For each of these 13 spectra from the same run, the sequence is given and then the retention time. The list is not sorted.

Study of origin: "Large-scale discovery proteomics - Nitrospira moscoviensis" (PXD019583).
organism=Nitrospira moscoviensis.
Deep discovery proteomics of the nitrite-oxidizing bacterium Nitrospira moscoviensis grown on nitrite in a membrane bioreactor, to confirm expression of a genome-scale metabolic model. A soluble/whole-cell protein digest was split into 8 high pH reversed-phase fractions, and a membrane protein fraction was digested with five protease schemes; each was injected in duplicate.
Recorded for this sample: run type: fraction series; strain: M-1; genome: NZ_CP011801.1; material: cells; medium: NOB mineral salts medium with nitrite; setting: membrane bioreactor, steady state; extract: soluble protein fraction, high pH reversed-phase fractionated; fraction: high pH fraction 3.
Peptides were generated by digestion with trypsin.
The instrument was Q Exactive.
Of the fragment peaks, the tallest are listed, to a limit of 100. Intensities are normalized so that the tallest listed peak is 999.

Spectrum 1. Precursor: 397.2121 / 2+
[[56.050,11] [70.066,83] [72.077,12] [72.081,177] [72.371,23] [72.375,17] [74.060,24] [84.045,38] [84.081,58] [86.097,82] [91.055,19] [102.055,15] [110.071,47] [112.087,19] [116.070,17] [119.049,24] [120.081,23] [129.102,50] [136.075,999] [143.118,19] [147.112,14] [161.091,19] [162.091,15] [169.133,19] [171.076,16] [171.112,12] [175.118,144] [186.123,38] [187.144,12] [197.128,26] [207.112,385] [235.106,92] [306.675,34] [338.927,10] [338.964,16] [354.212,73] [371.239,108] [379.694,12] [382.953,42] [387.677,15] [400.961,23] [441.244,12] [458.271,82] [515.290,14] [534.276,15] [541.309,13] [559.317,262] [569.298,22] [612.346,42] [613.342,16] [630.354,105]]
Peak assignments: 175.118 = y1 +R, 371.239 = y3 +PV, 458.271 = y4 +S, 559.317 = y5 +T, 630.354 = y6 +A, 235.106 = b2 +YA, 354.212 = y3-NH3, 441.244 = y4-NH3, 541.309 = y5-H2O, 612.346 = y6-H2O, 306.675 = y6-H2O^2, 207.112 = a2, 169.133 = internal PV-CO, 197.128 = internal PV, 70.066 = imm P, 72.081 = imm V, 74.060 = imm T, 112.087 = imm R-NH3, 136.075 = imm Y
Match: YATSPVR - secure
RT: 12.1 min

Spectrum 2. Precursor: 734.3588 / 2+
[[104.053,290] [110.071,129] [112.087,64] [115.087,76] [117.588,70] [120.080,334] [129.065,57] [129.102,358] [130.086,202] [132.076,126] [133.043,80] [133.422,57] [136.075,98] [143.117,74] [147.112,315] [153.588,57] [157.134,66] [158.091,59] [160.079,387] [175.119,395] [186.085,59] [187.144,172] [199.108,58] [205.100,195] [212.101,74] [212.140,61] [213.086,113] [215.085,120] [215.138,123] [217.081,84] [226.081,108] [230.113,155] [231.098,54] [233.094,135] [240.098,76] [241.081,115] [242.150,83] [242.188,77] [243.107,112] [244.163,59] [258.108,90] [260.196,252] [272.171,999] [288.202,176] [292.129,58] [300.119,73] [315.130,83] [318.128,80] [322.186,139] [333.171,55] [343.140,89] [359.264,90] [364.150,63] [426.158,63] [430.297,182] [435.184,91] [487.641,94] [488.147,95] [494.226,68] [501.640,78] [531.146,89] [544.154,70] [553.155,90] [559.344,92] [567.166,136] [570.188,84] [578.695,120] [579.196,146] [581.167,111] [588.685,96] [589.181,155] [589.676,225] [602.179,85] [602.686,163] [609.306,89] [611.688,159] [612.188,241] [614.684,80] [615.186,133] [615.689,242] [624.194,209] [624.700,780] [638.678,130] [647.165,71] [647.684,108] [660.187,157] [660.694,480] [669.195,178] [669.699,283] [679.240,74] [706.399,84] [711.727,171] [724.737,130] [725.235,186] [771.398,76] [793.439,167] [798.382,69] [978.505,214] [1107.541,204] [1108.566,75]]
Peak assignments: 147.112 = y1 +K, 260.196 = y2 +L, 359.264 = y3 +V, 430.297 = y4 +A, 559.344 = y5 +E, 706.399 = y6 +F, 793.439 = y7 +S, 233.094 = b2 +MT, 129.102 = y1-H2O, 130.086 = y1-NH3, 609.306 = y11-H2O^2, 215.085 = b2-H2O, 343.140 = b3-H2O, 205.100 = a2, 104.053 = imm M, 120.080 = imm F
Match: MTQEGQSFEAVLK - secure
RT: 53.3 min

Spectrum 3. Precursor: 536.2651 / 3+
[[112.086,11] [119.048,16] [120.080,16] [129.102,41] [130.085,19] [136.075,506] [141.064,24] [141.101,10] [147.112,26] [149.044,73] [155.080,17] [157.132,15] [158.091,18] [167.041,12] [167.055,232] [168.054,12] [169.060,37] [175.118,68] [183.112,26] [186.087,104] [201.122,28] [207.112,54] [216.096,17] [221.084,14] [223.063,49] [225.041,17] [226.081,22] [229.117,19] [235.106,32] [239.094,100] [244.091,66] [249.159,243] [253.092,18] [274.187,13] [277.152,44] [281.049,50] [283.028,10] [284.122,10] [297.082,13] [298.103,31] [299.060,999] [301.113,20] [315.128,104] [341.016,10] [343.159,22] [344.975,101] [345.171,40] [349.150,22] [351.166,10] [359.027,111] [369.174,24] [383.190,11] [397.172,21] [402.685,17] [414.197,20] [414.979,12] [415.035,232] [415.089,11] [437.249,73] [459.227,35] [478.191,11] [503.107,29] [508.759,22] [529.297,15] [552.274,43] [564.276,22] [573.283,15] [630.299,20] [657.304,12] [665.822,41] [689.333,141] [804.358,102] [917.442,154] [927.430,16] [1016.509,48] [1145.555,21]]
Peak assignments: 175.118 = y1 +R, 274.187 = y2 +V, 437.249 = y3 +Y, 552.274 = y4 +D, 689.333 = y5 +H, 345.171 = y5^2, 804.358 = y6 +D, 402.685 = y6^2, 917.442 = y7 +L, 459.227 = y7^2, 1016.509 = y8 +V, 508.759 = y8^2, 1145.555 = y9 +E, 573.283 = y9^2, 630.299 = y10^2 +N, 665.822 = y11^2 +A, 277.152 = b2 +LY, 158.091 = y1-NH3, 564.276 = y9-H2O^2, 657.304 = y11-NH3^2, 249.159 = a2, 315.128 = internal ANE, 343.159 = internal NEV, 349.150 = internal YAN, 414.197 = internal ANEV, 478.191 = internal YANE, 112.086 = imm R-NH3, 136.075 = imm Y
Match: LYANEVLDHDYVR - secure
RT: 55.0 min

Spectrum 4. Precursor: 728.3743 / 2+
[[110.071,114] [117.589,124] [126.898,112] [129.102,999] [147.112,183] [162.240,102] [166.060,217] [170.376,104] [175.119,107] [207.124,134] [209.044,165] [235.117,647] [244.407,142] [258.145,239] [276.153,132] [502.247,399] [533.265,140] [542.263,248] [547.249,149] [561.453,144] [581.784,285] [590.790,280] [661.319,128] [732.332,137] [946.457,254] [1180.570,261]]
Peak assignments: 147.112 = y1 +K, 276.153 = y2 +E, 502.247 = y4 +PE, 732.332 = y6 +TE, 946.457 = y8 +TL, 542.263 = y9^2 +H, 1180.570 = y10 +P, 590.790 = y10^2, 129.102 = y1-H2O, 258.145 = y2-H2O, 533.265 = y9-H2O^2, 581.784 = y10-H2O^2, 207.124 = internal PH-CO, 235.117 = internal PH, 110.071 = imm H
Match: FKPHTLTEPEEK - secure
RT: 19.7 min

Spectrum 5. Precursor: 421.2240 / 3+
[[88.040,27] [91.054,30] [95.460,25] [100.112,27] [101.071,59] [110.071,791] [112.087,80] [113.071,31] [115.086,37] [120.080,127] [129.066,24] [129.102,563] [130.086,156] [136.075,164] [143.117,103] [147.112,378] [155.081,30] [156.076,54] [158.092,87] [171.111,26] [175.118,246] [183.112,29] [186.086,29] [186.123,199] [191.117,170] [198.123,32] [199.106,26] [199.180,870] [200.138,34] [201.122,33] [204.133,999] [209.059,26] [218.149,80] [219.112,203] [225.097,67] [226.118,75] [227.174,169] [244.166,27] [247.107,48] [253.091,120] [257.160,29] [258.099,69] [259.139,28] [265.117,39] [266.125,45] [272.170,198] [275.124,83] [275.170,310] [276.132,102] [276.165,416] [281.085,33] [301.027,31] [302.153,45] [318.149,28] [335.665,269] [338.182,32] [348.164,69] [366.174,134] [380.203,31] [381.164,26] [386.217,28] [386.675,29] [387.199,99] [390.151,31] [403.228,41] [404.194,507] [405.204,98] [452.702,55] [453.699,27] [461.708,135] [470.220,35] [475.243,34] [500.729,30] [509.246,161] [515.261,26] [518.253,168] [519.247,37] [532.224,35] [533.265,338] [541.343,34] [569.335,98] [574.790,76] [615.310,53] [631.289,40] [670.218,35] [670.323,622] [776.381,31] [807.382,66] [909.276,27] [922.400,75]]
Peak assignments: 175.118 = y1 +R, 276.165 = y2 +T, 405.204 = y3 +E, 533.265 = y4 +Q, 670.323 = y5 +H, 335.665 = y5^2, 807.382 = y6 +H, 404.194 = y6^2, 922.400 = y7 +D, 461.708 = y7^2, 518.253 = y8^2 +L, 574.790 = y9^2 +I, 227.174 = b2 +LI, 158.092 = y1-NH3, 259.139 = y2-NH3, 387.199 = y3-H2O, 452.702 = y7-H2O^2, 509.246 = y8-H2O^2, 199.180 = a2, 225.097 = internal DH-CO, 253.091 = internal DH, 266.125 = internal HQ, 275.124 = internal HH, 366.174 = internal LDH, 390.151 = internal DHH, 532.224 = internal HHQE, 88.040 = imm D, 101.071 = imm Q, 110.071 = imm H, 112.087 = imm R-NH3
Match: LILDHHQETR - secure
RT: 15.2 min

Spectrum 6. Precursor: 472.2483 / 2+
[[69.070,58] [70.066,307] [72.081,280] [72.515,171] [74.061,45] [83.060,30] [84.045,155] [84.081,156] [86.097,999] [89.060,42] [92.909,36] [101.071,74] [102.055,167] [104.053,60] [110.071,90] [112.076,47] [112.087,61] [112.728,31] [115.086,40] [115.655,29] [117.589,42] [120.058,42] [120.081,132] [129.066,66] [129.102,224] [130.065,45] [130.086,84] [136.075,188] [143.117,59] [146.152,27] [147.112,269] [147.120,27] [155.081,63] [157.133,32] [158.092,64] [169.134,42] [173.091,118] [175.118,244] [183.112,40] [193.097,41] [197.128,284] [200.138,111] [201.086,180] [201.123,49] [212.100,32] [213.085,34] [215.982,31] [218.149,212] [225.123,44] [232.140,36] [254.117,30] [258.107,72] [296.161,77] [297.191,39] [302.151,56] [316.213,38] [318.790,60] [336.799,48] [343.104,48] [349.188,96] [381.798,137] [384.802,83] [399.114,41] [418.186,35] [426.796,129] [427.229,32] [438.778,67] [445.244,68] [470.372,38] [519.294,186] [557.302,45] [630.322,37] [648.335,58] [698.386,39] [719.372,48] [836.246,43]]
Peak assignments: 147.112 = y1 +K, 218.149 = y2 +A, 349.188 = y3 +M, 519.294 = y5 +GI, 648.335 = y6 +E, 719.372 = y7 +A, 225.123 = b2 +[-17.0265]-QI, 296.161 = b3 +A, 129.102 = y1-H2O, 130.086 = y1-NH3, 200.138 = y2-H2O, 201.123 = y2-NH3, 445.244 = y4-NH3, 630.322 = y6-H2O, 84.045 = a1, 197.128 = a2, 258.107 = internal AEG, 302.151 = internal GIM, 84.081 = imm K-NH3, 86.097 = imm L/I, 101.071 = imm Q, 102.055 = imm E, 104.053 = imm M
Match: [-17.0265]-QIAEGIMAK - secure
RT: 55.4 min

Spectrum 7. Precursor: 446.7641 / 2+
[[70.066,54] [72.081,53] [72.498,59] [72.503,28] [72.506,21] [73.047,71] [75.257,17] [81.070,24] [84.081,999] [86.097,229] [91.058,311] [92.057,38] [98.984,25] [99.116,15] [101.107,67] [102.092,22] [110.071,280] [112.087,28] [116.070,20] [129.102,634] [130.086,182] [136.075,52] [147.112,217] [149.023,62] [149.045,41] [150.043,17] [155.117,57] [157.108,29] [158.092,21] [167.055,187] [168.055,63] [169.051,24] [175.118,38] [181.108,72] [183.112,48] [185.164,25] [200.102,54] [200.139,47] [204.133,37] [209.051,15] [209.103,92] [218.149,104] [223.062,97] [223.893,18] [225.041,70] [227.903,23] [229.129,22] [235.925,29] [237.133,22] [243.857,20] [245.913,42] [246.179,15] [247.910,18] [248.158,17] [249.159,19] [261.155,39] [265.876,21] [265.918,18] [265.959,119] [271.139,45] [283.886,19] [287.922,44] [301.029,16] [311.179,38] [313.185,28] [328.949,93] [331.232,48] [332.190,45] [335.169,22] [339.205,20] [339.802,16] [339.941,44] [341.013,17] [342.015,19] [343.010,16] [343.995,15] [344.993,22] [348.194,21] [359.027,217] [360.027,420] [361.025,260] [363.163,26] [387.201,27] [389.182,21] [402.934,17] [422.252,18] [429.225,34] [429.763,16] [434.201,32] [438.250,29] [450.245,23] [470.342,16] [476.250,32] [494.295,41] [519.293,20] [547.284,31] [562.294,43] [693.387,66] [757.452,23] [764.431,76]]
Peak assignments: 147.112 = y1 +K, 218.149 = y2 +A, 331.232 = y3 +L, 494.295 = y4 +Y, 693.387 = y7 +GAA, 764.431 = y8 +A, 200.139 = b2 +KA, 562.294 = b6, 129.102 = y1-H2O, 130.086 = y1-NH3, 183.112 = b2-NH3, 101.107 = a1, 438.250 = precursor-NH3^2, 84.081 = imm K-NH3, 86.097 = imm L/I, 136.075 = imm Y
Match: KAGAAYLAK - secure
RT: 5.2 min

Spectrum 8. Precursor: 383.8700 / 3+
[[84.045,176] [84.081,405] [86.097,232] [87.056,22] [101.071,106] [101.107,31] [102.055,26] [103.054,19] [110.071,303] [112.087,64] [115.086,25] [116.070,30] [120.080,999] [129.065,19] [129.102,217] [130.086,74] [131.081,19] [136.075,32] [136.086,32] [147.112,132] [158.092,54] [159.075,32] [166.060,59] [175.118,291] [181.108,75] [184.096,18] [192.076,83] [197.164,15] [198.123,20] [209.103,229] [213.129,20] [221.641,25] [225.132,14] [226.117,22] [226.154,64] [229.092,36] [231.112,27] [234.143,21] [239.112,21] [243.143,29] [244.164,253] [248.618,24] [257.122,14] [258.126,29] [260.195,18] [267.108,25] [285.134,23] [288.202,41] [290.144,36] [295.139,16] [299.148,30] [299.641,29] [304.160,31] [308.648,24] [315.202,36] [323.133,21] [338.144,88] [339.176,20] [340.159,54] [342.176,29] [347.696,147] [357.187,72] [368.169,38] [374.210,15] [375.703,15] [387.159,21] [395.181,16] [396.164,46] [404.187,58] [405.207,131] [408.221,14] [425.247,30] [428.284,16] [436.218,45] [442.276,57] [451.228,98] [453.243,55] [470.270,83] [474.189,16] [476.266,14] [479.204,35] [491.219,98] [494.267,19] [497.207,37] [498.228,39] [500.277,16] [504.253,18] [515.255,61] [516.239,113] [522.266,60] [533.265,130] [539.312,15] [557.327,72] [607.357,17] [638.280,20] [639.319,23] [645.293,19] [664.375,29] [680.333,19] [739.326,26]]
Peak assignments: 175.118 = y1 +R, 304.160 = y2 +E, 405.207 = y3 +T, 533.265 = y4 +Q, 680.333 = y5 +F, 243.143 = b2 +KN, 357.187 = b3 +N, 470.270 = b4 +I, 158.092 = y1-NH3, 515.255 = y4-H2O, 516.239 = y4-NH3, 225.132 = b2-H2O, 226.117 = b2-NH3, 339.176 = b3-H2O, 340.159 = b3-NH3, 453.243 = b4-NH3, 101.107 = a1, 442.276 = a4, 342.176 = internal NNI, 84.045 = imm E-H2O, 84.081 = imm K-NH3, 86.097 = imm L/I, 87.056 = imm N, 101.071 = imm Q, 102.055 = imm E, 112.087 = imm R-NH3, 120.080 = imm F
Match: KNNIFQTER - secure
RT: 17.4 min

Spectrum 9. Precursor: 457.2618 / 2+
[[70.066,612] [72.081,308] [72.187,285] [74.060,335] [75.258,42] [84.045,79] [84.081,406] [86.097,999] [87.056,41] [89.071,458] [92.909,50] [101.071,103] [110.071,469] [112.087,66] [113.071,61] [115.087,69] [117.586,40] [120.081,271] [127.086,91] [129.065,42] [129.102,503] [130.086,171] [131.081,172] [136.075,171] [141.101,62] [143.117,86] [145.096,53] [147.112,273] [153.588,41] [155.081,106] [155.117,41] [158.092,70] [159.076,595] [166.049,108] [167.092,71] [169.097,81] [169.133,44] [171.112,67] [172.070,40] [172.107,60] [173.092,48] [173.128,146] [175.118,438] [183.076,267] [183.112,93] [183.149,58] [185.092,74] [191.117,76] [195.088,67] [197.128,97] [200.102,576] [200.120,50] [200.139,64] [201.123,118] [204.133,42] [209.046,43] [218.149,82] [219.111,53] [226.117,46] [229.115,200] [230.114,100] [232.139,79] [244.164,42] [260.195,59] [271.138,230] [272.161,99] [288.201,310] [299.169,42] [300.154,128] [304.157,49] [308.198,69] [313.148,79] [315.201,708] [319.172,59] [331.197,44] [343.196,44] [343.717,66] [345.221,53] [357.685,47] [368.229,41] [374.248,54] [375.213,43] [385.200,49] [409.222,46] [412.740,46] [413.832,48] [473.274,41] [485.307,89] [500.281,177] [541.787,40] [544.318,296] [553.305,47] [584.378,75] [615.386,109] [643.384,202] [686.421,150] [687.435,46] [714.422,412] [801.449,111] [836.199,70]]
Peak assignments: 175.118 = y1 +R, 232.139 = y2 +G, 345.221 = y3 +L, 544.318 = y5 +AQ, 643.384 = y6 +V, 714.422 = y7 +A, 200.102 = b2 +AQ, 271.138 = b3 +A, 158.092 = y1-NH3, 183.076 = b2-NH3, 172.107 = a2, 299.169 = internal QAV, 72.081 = imm V, 84.045 = imm Q-NH3, 86.097 = imm L/I, 101.071 = imm Q, 112.087 = imm R-NH3
Match: AQAVAQLGR - secure
RT: 17.5 min

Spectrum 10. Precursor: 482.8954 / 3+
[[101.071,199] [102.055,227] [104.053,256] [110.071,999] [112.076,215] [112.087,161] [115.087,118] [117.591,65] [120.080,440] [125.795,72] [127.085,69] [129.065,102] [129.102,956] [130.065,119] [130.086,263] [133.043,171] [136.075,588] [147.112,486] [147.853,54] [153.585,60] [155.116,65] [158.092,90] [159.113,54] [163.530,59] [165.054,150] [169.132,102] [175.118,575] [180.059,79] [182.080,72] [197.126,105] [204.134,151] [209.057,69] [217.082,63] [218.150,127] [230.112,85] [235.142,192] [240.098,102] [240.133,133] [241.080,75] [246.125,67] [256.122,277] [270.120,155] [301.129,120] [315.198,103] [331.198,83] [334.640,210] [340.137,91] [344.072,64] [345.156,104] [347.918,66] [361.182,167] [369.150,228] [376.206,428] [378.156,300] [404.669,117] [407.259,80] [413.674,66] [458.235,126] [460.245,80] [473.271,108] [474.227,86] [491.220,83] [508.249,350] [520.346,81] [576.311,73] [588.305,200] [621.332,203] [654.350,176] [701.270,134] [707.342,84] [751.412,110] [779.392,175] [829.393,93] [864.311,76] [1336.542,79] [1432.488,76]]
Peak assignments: 175.118 = y1 +R, 361.182 = y3 +GE, 508.249 = y4 +F, 621.332 = y5 +I, 779.392 = y7 +SA, 301.129 = b2 +HY, 270.120 = b4^2 +TH, 334.640 = b5^2 +E, 378.156 = b6^2 +S, 413.674 = b7^2 +A, 158.092 = y1-NH3, 491.220 = y4-NH3, 369.150 = b6-H2O^2, 404.669 = b7-H2O^2, 102.055 = imm E, 110.071 = imm H, 112.087 = imm R-NH3, 120.080 = imm F, 136.075 = imm Y
Match: HYTHESAIFGER - secure
RT: 26.6 min

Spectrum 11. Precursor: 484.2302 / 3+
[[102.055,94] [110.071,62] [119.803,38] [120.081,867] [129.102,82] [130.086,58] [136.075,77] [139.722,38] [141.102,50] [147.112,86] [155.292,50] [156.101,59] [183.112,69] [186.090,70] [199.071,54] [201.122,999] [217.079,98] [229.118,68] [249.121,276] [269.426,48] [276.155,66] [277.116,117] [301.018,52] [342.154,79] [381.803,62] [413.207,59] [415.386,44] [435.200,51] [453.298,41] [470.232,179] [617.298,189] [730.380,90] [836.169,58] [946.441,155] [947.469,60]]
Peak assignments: 147.112 = y1 +K, 276.155 = y2 +E, 413.207 = y3 +H, 470.232 = y4 +G, 617.298 = y5 +F, 730.380 = y6 +L, 946.441 = y8 +SE, 229.118 = b2 +DL, 129.102 = y1-H2O, 130.086 = y1-NH3, 201.122 = a2, 199.071 = internal ES-H2O, 217.079 = internal ES, 249.121 = internal FE-CO, 277.116 = internal FE, 342.154 = internal FGH, 102.055 = imm E, 110.071 = imm H, 120.081 = imm F
Match: DLFESELFGHEK - secure
RT: 71.5 min

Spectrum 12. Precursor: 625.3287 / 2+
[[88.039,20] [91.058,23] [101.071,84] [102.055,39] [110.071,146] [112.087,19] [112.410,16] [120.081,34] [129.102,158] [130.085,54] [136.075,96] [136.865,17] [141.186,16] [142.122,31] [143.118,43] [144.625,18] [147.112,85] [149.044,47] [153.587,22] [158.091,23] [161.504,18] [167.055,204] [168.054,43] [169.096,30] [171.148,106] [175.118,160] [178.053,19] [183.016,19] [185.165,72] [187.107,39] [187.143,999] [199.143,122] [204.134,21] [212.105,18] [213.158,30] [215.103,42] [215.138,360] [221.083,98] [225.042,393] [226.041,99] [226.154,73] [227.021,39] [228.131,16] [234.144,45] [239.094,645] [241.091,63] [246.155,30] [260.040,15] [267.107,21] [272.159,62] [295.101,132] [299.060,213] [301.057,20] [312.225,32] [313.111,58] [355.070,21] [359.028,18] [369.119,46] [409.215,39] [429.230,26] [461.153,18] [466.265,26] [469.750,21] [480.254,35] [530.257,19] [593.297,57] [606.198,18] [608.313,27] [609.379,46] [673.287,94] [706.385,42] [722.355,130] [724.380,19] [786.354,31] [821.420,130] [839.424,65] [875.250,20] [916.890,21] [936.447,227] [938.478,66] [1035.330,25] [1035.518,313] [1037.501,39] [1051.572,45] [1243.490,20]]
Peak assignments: 175.118 = y1 +R, 246.155 = y2 +A, 409.215 = y3 +Y, 480.254 = y4 +A, 608.313 = y5 +Q, 722.355 = y6 +N, 821.420 = y7 +V, 936.447 = y8 +D, 1035.518 = y9 +V, 215.138 = b2 +TI, 429.230 = b4 +VD, 158.091 = y1-NH3, 187.143 = a2, 88.039 = imm D, 101.071 = imm Q, 112.087 = imm R-NH3, 136.075 = imm Y
Match: TIVDVNQAYAR - secure
RT: 41.8 min

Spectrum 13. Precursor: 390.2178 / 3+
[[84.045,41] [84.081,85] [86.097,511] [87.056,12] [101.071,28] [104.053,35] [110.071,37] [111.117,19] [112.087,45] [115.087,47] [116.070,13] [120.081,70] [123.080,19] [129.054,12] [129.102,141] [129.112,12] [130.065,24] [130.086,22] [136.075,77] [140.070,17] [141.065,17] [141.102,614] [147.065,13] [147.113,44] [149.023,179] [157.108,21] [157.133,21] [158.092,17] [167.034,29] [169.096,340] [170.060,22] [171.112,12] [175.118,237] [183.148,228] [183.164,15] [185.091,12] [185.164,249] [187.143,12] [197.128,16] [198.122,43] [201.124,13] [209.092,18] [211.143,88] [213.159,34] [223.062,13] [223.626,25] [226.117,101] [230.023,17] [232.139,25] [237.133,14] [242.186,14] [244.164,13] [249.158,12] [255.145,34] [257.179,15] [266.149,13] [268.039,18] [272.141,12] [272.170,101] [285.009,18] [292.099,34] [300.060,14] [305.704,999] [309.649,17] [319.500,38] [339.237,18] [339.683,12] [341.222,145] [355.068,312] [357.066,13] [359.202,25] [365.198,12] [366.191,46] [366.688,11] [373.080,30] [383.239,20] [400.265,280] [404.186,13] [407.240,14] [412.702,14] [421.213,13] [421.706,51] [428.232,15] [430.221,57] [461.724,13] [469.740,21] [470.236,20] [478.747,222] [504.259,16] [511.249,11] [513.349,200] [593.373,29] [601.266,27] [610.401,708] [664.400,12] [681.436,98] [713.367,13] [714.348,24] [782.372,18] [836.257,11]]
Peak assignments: 175.118 = y1 +R, 223.626 = y3^2 +RD, 309.649 = y5^2 +GD, 366.191 = y6^2 +I, 430.221 = y7^2 +Q, 478.747 = y8^2 +P, 319.500 = y8^3, 213.159 = b2 +VI, 157.108 = y1-H2O, 158.092 = y1-NH3, 428.232 = y3-H2O, 601.266 = y5-NH3, 713.367 = y6-H2O, 714.348 = y6-NH3, 421.213 = y7-H2O^2, 421.706 = y7-NH3^2, 469.740 = y8-H2O^2, 470.236 = y8-NH3^2, 185.164 = a2, 511.249 = internal PQIGD, 84.045 = imm Q-NH3, 86.097 = imm L/I, 101.071 = imm Q, 112.087 = imm R-NH3, 129.112 = imm R
Match: VIPQIGDRDR - secure
RT: 24.4 min